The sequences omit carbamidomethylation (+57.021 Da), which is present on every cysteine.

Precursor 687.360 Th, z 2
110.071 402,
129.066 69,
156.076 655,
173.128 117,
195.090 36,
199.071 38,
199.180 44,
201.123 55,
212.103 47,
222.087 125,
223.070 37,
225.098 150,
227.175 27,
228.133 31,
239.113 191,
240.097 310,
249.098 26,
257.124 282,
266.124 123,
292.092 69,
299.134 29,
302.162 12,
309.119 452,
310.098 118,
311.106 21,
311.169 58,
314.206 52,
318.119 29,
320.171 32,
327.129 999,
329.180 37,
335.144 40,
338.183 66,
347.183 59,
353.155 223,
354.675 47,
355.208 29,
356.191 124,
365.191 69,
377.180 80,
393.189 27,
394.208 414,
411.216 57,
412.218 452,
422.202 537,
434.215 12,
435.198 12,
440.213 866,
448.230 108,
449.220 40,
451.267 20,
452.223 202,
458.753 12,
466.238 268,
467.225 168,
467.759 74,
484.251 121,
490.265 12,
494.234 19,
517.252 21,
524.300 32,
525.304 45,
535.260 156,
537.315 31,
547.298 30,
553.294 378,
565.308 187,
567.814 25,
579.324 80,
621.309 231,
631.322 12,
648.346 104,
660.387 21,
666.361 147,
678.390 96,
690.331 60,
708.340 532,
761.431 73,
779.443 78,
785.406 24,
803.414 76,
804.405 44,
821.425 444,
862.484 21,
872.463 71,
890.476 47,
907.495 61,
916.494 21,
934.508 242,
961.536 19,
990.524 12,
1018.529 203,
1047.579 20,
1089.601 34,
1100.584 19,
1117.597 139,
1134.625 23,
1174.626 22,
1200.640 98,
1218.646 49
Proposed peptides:
#1 [Gln->pyro-Glu]-QQSLLLSHQVTH [0.99]
Share of listed intensity explained: 81%
Backbone bonds with an ion: 10 of 11
Taxon: Homo sapiens
Order not fixed by the main ion series: Q1-Q2
Assigned peaks:
H immonium	110.07
y1	156.08
internal-SL-CO	173.13
internal-LL-CO	199.18
internal-SL	201.12
a2	212.10
b2-H2O	222.09
b2-NH3	223.07
internal-SH	225.10
internal-LL	227.18
internal-QV	228.13
y2-H2O	239.11
b2	240.10
y2	257.12
internal-HQ	266.12
a3	299.13
b3-H2O	309.12
internal-QSL-H2O	311.17
internal-SLL	314.21
b3	327.13
internal-QSL	329.18
internal-SHQ-H2O	335.14
y3-H2O	338.18
internal-SHQ	353.16
y6++	354.68
y3	356.19
internal-HQV	365.19
y7++	411.22
a4	412.22
b4-H2O	422.20
b4	440.21
internal-LLSH	451.27
internal-SHQV	452.22
y8-H2O++	458.75
y4-H2O	466.24
y4-NH3	467.23
y8++	467.76
y4	484.25
y9++	524.30
a5	525.30
b5	553.29
y10++	567.81
y5	621.31
y6-H2O	690.33
y6	708.34
y7-H2O	803.41
y7-NH3	804.41
y7	821.43
b8-H2O	872.46
b8	890.48
y8-H2O	916.49
y8	934.51
b9	1018.53
a10	1089.60
b10	1117.60
y10	1134.63
b11-H2O	1200.64
b11	1218.65

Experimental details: Sample: Homo sapiens. Precursor fragmentation: HCD.